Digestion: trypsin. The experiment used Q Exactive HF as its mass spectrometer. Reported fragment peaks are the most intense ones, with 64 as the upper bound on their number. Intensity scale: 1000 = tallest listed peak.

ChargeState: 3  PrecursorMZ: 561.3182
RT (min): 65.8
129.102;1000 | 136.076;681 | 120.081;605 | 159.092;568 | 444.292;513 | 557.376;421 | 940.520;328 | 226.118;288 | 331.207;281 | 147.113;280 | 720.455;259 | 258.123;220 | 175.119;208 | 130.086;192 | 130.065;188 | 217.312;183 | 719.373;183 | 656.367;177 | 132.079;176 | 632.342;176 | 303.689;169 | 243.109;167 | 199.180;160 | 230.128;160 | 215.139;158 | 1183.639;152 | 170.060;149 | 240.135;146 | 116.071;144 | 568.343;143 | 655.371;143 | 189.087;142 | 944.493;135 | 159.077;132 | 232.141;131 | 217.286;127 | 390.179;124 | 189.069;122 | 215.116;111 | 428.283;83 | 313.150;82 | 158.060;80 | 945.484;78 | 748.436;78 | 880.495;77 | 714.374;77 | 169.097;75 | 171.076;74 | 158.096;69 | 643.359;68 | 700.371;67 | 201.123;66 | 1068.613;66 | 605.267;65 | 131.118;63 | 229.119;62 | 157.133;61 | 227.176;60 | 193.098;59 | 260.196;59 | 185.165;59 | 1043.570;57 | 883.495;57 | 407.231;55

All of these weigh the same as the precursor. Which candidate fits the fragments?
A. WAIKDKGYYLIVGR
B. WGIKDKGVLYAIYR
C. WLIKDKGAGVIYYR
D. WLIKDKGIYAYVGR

A fits best. Matched b and y ions by option: 12 for A, 2 for B, 4 for C and 5 for D.

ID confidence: 99%
Fragment assignments:
imm(Y) 136.076
y1-NH3 158.096
imm(W) 159.092
y1 175.119
y2-NH3 215.116
a2 230.128
y2 232.141
b2 258.123
y3 331.207
y4 444.292
y5 557.376
y11++ 656.367
y13++ 748.436
y7 883.495
y8 940.520
b8-H2O 944.493
b8-NH3 945.484
y9 1068.613
y10 1183.639
Likely also present: NQFYALPQSPQM[+15.9949]LK [z=3] - y1 147.113, b2 243.109, y2 260.196, b3 390.179, y3 407.231, y5 632.342, y6 719.373